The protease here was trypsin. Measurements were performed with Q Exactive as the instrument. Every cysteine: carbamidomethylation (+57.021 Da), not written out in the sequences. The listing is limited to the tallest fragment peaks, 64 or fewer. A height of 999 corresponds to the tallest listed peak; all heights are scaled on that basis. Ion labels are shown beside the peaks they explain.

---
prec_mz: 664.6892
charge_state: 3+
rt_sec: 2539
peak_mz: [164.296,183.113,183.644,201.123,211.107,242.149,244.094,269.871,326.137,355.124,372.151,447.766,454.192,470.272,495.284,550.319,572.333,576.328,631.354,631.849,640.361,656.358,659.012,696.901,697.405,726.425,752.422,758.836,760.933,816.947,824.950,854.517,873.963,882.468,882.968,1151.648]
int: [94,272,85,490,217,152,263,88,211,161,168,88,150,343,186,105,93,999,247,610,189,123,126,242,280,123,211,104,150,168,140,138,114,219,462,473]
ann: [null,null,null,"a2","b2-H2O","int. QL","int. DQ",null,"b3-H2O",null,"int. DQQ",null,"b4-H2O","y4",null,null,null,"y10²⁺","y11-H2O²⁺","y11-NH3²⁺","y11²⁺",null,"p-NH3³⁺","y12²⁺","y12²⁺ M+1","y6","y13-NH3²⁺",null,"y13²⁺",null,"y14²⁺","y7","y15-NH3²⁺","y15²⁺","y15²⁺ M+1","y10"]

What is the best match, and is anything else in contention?
1. EVDQQLQPAEKQKPTPR (confident)

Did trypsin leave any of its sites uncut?
1, after K11.